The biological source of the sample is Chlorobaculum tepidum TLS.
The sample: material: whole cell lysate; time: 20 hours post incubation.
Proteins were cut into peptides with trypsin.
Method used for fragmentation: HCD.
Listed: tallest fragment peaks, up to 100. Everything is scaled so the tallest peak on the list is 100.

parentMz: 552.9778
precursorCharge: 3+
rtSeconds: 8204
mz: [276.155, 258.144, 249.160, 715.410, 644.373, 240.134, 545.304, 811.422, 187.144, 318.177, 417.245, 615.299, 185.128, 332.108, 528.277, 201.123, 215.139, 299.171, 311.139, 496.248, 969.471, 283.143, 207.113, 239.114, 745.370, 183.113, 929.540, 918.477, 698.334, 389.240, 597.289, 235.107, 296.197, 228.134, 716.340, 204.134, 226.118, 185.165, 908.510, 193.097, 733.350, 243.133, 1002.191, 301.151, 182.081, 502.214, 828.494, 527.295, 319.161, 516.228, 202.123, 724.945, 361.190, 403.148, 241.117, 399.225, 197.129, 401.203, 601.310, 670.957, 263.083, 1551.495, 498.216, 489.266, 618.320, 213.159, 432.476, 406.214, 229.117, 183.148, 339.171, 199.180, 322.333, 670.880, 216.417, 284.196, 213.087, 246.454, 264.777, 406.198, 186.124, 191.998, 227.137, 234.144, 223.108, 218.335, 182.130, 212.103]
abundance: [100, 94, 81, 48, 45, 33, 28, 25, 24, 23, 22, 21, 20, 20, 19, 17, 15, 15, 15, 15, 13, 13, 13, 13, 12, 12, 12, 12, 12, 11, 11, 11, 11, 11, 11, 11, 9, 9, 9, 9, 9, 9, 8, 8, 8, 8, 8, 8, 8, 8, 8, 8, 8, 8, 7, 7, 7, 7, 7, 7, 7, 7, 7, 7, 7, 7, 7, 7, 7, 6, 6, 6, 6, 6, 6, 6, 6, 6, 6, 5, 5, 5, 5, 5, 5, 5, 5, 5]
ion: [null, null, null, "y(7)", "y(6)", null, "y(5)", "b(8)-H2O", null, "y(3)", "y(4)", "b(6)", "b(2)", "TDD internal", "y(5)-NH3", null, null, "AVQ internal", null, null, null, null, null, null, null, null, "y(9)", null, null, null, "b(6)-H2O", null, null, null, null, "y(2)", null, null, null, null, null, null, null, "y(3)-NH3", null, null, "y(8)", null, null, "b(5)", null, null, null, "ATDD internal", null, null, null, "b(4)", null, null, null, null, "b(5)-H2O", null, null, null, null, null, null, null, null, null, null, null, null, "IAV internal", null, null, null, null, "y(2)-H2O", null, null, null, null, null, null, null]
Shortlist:
  LATDDVLTIAVQVNGK: 99%
Theoretical neutral mass: 1655.9094 Da
Mass error: +1.3 ppm
Explained intensity: 31%
Cleavages seen: 12 of 15
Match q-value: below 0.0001
Protein: Leucine--tRNA ligase (leuS, Q8KBY2)
Protein positions: 738-753
Order not fixed by the main ion series: L1-A2, T3-D4, G15-K16